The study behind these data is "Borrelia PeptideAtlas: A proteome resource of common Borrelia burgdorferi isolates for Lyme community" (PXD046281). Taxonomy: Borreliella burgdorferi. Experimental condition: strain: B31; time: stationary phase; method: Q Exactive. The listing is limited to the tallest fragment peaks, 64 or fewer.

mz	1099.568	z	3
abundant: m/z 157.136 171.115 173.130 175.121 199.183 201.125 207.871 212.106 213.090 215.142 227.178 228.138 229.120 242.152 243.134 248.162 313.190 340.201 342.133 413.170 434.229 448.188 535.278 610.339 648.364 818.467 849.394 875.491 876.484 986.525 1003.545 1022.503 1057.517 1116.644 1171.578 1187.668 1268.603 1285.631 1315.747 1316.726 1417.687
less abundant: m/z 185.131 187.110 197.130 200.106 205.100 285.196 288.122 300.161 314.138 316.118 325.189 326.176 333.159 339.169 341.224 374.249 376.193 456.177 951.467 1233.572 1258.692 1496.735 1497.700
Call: unidentified
Observed mass: 3295.682 Da